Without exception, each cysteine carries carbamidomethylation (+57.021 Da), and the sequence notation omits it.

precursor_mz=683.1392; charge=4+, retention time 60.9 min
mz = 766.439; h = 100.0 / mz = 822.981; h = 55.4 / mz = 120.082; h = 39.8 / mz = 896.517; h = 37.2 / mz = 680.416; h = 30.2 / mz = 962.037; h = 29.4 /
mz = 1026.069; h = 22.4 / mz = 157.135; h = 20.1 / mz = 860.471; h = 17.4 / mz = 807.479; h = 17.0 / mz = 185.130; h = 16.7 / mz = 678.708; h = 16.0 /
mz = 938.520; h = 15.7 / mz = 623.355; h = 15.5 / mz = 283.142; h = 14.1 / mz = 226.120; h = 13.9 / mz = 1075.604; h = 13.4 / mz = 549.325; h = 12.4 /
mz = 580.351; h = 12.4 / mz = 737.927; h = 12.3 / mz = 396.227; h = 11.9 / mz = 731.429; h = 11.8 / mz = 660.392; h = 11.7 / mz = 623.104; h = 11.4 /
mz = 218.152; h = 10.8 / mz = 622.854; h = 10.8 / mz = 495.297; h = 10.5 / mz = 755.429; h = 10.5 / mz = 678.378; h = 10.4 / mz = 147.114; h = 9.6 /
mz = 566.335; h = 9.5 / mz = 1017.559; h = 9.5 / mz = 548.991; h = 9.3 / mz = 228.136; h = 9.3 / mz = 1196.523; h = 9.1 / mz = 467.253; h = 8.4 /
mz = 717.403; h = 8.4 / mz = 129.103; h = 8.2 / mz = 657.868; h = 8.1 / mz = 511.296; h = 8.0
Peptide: LAGPQLVQMFIGDGAKLVRDAFALAK
Reliability: high
Alternative assignments: none close
Monoisotopic mass: 2728.5098 Da
Explained intensity: 84%
Cleavages seen: 12 of 25
Protein match: 26S proteasome regulatory subunit 6A (PSMC3, P17980)
Protein positions: 251-276
Neutral mass: 2728.528 Da
Residues whose order the peaks leave open: L1-A2, P4-L6, G14-L24
Peaks accounted for: 120.082 immonium F | 129.103 y1-H2O+ | 147.114 y1+ | 157.135 a2+ | 185.130 b2+ | 218.152 y2+ | 226.120 PQ internal | 228.136 VQ internal | 283.142 GPQ internal | 396.227 GPQL internal | 511.296 y15+++ | 548.991 y16+++ | 549.325 y16+++ 13C | 566.335 PQLVQ internal | 580.351 b6+ | 622.854 y23++++ | 623.104 y23++++ 13C | 623.355 y23++++ 13C2 | 680.416 y13++ | 717.403 y20+++ | 737.927 y14++ | 766.439 y15++ | 807.479 b8+ | 822.981 y16++ | 896.517 y17++ | 938.520 b9+ | 962.037 y18++ | 1017.559 y19-NH3++ | 1026.069 y19++ | 1075.604 y20++

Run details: Sample source (organism): Homo sapiens. The sample was digested using trypsin. Which fragmentation method? HCD.